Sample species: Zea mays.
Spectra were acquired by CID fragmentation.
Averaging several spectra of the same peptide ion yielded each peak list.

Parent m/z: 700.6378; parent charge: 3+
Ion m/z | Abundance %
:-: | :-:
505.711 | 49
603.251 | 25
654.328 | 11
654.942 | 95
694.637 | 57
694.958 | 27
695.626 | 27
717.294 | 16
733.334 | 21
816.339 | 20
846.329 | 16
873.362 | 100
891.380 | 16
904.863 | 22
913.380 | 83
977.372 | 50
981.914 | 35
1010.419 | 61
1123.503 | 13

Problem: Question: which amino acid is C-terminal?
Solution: Arginine (R)

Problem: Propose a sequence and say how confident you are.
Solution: HHDVNNEMLHGSFYEDR
Confidence in the match: almost certain, 99%

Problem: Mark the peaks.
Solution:
873.362	y7
654.942	y16^3
913.380	y15^2
1010.419	y8
694.637	prec-18^3
977.372	b8
505.711	y8^2
981.914	y16^2
694.958	prec-17^3
603.251	b5
904.863	y15-17^2
816.339	y6
717.294	b6
846.329	b7
1123.503	y9